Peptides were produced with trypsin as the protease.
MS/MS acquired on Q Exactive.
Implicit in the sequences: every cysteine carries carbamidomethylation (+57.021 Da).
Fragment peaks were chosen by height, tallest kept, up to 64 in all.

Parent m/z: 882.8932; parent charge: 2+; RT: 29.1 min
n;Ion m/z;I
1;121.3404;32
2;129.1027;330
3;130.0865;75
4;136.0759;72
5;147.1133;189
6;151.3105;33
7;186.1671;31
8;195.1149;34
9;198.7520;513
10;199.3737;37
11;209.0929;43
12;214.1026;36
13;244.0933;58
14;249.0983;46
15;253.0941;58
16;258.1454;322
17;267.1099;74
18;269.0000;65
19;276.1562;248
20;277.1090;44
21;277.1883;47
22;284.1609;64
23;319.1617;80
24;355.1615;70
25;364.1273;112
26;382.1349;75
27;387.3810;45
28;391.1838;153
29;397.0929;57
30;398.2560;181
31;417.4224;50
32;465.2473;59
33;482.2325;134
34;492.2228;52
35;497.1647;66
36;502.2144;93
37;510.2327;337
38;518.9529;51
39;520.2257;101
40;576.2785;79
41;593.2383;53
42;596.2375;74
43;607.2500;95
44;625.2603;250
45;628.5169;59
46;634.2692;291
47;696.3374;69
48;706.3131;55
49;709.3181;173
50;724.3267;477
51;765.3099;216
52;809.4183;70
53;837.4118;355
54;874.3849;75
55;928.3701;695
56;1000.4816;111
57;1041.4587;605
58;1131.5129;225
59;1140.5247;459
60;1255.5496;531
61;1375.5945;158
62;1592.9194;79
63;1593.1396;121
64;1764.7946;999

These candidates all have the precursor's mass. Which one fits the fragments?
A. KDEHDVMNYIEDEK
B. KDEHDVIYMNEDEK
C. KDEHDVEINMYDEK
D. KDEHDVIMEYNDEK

B
Matched b and y ions stand at 10 for A, 16 for B, 9 for C and 11 for D.

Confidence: 99%
Matched peaks: 129.1027 y1-H2O; 130.0865 y1-NH3; 136.0759 immonium Y; 147.1133 y1; 244.0933 NE internal; 249.0983 EH-H2O internal; 253.0941 HD internal; 258.1454 y2-H2O; 267.1099 EH internal; 276.1562 y2; 355.1615 b3-H2O; 364.1273 DEH-H2O internal; 382.1349 DEH internal; 391.1838 y3; 465.2473 HDVI internal; 492.2228 b4-H2O; 497.1647 DEHD internal; 502.2144 y4-H2O; 510.2327 b4; 520.2257 y4; 607.2500 b5-H2O; 625.2603 b5; 634.2692 y5; 696.3374 a6; 706.3131 b6-H2O; 724.3267 b6; 765.3099 y6; 809.4183 a7; 837.4118 b7; 874.3849 parent-NH3++; 928.3701 y7; 1000.4816 b8; 1041.4587 y8; 1131.5129 b9; 1140.5247 y9; 1255.5496 y10; 1375.5945 y11-NH3